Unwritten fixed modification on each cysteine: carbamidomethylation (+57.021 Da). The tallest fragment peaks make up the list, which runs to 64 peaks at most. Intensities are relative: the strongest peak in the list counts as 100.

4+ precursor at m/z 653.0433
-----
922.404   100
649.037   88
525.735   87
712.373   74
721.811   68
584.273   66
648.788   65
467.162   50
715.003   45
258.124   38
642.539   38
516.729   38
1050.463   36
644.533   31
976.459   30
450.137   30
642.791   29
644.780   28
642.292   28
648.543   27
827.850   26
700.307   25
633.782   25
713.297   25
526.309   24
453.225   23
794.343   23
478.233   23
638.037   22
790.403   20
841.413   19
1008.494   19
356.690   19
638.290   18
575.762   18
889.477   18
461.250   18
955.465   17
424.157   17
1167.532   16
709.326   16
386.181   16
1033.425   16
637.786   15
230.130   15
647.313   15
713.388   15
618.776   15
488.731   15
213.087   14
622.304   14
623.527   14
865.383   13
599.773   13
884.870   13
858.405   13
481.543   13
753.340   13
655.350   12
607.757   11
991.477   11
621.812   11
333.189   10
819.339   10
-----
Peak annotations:
ion	m/z
y4	526.309
y5 +E	655.350
y6 +G	712.373
y6^2	356.690
y7 +E	841.413
y8 +N	955.465
y8^2	478.233
y10 +PD	1167.532
y10^2	584.273
y19^3	715.003
y20^3 +D	753.340
b4	467.162
b11^2	607.757
b13^2 +LD	721.811
b13^3	481.543
b15^2 +PD	827.850
b16^2 +N	884.870
y10-NH3^2	575.762
b4-NH3	450.137
b13-NH3^2	713.297
b15-NH3^2	819.339
b19-H2O^2	1033.425
p-H2O^4	648.543
p-NH3^4	648.788
internal DP	213.087
p-NH3^4 M+1	649.037
Suggested sequence: (+43.01)-NGHDPGRGHQDLDPDNEGELRHT
ID confidence: strong, 90%
Other candidates: none found
Modifications: carbamylation on the N-terminus; Molecular formula: C104H157N39O41; Calculated mass: 2608.1399 Da; Share of listed intensity explained: 46%; Cleavages seen: 9 of 22; Species: Homo sapiens; Measured neutral mass: 2608.144 Da

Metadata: The biological source of the sample is Homo sapiens. The sample: strain: U2OS; treatment: hydroxyurea; time: 2 h; extract: His10-SUMO-2 conjugate purification (denaturing). Ions fragmented via HCD.